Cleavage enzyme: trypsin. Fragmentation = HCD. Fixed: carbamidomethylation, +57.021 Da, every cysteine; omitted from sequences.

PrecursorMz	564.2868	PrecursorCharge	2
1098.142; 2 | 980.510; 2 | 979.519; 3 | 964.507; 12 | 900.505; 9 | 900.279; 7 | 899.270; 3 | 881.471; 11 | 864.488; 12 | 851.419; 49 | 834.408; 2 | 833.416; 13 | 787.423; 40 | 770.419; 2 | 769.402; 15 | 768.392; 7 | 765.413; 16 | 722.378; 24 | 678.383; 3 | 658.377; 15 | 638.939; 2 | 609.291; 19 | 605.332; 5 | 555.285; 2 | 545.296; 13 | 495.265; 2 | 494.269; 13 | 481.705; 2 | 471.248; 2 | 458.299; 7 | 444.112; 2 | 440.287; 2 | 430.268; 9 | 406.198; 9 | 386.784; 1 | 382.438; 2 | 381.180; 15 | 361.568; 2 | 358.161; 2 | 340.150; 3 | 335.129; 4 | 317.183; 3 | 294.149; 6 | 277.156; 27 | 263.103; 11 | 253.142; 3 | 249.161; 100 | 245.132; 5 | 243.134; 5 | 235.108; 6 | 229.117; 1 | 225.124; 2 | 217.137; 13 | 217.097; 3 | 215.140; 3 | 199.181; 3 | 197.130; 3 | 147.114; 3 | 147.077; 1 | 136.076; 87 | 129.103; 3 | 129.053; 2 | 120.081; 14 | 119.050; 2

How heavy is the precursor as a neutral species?
(m/z − 1.00728) × 2 = 1126.559 Da.

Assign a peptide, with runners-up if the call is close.
1) YLEIDLSM(+15.99)K [0.99]

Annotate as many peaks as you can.
249.16 -> a_2, 136.08 -> immonium Y, 851.42 -> y_7, 787.42 -> y_7-CH4SO, 277.16 -> b_2, 722.38 -> y_6, 609.29 -> y_5, 381.18 -> y_3, 658.38 -> y_6-CH4SO, 833.42 -> y_7-H2O, 494.27 -> y_4, 545.30 -> y_5-CH4SO, 964.51 -> y_8, 406.20 -> b_3, 900.51 -> y_8-CH4SO, 430.27 -> y_4-CH4SO, 294.15 -> y_2, 243.13 -> internal LE, 147.11 -> y_1, 215.14 -> internal LE-CO, 129.10 -> y_1-H2O, 340.15 -> internal EID-H2O, 317.18 -> y_3-CH4SO, 358.16 -> internal EID, 471.25 -> internal LEID, 555.29 -> parent-H2O++, 225.12 -> internal LE-H2O, 229.12 -> internal ID

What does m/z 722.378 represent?
The ion y_6 gives the peak at m/z 722.378; it corresponds to the last 6 residues (IDLSMK), charge 1+.

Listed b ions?
b2 and b3.

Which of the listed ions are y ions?
y1, y2, y3, y4, y5, y6, y7 and y8.

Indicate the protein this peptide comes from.
Zinc finger and BTB domain-containing protein 6 (ZBTB6, Q15916), residues 126 to 134.